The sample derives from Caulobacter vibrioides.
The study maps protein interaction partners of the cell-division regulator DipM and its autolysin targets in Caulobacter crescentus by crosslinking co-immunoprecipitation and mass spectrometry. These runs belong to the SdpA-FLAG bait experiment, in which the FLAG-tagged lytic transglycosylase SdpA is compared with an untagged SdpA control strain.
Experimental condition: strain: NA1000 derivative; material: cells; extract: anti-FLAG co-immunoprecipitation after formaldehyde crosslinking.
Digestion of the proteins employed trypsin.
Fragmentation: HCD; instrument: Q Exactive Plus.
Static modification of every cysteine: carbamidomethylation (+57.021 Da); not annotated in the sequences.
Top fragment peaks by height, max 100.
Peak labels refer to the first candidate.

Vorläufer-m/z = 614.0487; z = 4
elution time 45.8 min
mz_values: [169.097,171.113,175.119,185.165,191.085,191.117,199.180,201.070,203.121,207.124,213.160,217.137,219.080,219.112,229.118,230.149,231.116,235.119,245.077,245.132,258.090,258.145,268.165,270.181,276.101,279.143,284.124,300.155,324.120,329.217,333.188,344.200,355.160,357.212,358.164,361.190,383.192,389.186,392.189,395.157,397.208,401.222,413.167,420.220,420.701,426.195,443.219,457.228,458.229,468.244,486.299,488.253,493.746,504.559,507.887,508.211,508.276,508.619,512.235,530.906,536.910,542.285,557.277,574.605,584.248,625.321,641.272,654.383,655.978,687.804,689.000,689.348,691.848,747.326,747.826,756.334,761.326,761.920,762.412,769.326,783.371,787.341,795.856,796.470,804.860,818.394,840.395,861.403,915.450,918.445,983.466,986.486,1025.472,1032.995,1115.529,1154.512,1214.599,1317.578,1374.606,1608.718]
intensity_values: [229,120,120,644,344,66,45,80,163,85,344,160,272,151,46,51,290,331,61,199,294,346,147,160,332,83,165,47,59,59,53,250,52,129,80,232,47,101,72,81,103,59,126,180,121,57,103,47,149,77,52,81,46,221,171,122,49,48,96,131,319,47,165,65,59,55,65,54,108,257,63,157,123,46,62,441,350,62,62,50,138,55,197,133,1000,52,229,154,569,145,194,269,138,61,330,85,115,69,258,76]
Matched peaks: 175.12: y1 +R; 333.19: y3 +SA; 420.22: y4 +S; 557.28: y5 +H; 279.14: y5^2+; 783.37: y7 +PE; 392.19: y7^2+; 840.40: y8 +G; 420.70: y8^2+; 1025.47: y10 +GQ; 1154.51: y11 +E; 1317.58: y12 +Y; 1374.61: y13 +G; 687.80: y13^2+; 756.33: y14^2+ +H; 504.56: y14^3+; 1608.72: y15 +P; 804.86: y15^2+; 536.91: y15^3+; 861.40: y16^2+ +L; 574.61: y16^3+; 983.47: y18^2+ +ML; 655.98: y18^3+; 1033.00: y19^2+ +V; 689.00: y19^3+; 219.08: b2 +MS; 276.10: b3 +G; 389.19: b4 +L; 488.25: b5 +V; 747.33: y14-18^2+; 747.83: y14-17^2+; 795.86: y15-18^2+; 201.07: b2-18; 258.09: b3-18; 191.09: a2; 361.19: a4; 171.11: internal GL; 203.12: internal VM-28; 207.12: internal PH-28; 217.14: internal ML-28; 231.12: internal VM; 235.12: internal PH; 245.13: internal ML; 258.15: internal SGL; 270.18: internal GLV; 284.12: internal GPE; 344.20: internal LVM; 357.21: internal SGLV; 401.22: internal GLVM; 584.25: internal PHGYE; 641.27: internal PHGYEG
Interpretation: MSGLVMLLPHGYEGQGPEHSSAR
P(correct): 99%
Not ruled out: none
Modified residues: none
Elemental formula: C105H165N31O33S2
Calculated mass: 2452.1627 Da
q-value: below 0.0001
Protein match: 2-oxoglutarate dehydrogenase E1 component (sucA, A0A0H3C4B5)
Location: 753-775
Precursor neutral mass: 2452.166 Da
Likely also present: VLEDPAVEAPEFVHMR (3+, m/z 613.64): 213.16: b2; 443.22: y3; 457.23: b4; 542.29: y4; 625.32: b6; 818.39: y6; 915.45: y7; 986.49: y8; 1115.53: y9; 1214.60: y10